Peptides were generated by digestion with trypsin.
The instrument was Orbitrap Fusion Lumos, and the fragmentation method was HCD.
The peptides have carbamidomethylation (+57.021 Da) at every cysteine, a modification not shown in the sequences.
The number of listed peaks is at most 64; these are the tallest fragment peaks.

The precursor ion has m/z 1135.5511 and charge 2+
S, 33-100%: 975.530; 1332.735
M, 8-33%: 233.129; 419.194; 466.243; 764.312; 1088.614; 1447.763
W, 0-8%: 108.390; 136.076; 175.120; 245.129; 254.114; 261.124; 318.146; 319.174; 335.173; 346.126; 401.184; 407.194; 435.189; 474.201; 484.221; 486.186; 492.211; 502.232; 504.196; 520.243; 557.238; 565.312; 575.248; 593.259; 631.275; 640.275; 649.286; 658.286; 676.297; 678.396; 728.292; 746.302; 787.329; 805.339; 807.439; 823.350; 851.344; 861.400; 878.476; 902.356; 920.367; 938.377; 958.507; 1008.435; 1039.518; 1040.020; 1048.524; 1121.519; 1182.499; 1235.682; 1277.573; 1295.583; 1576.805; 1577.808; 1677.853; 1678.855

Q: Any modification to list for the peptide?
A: Nope.

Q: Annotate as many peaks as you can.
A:
- y1 +R, 175.120
- y3 +GS, 319.174
- y4 +F, 466.243
- y5 +V, 565.312
- y6 +L, 678.396
- y7 +E, 807.439
- y8 +A, 878.476
- y9 +P, 975.530
- y10 +I, 1088.614
- y11 +F, 1235.682
- y12 +P, 1332.735
- y13 +D, 1447.763
- y14 +E, 1576.805
- y15 +T, 1677.853
- y19(2+), 1048.524
- b4, 435.189
- b5 +G, 492.211
- b6 +T, 593.259
- b8 +TE, 823.350
- b9 +D, 938.377
- b11 +PF, 1182.499
- b12 +I, 1295.583
- y9-17, 958.507
- y19-18(2+), 1039.518
- y19-17(2+), 1040.020
- b3-18, 254.114
- b5-18, 474.201
- b6-18, 575.248
- b7-18, 676.297
- b8-18, 805.339
- b9-18, 920.367
- b12-18, 1277.573
- a4, 407.194
- int(PY-28), 233.129
- int(PF), 245.129
- int(PY), 261.124
- int(PYG), 318.146
- int(TED), 346.126
- int(PYGT), 419.194
- int(PYGTT), 520.243
- int(PYGTTE), 649.286
- Imm-Y, 136.076
- y14 13C, 1577.808
- y15 13C, 1678.855

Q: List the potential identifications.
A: SSPYGTTEDPFIPAELVFGSR [secure]

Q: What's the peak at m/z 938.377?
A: m/z: 938.377 | Ion: b9 | Description: the first 9 residues (SSPYGTTED), charge 1+

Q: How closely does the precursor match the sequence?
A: The m/z calculates to 1135.5524, so the error is -1.2 ppm.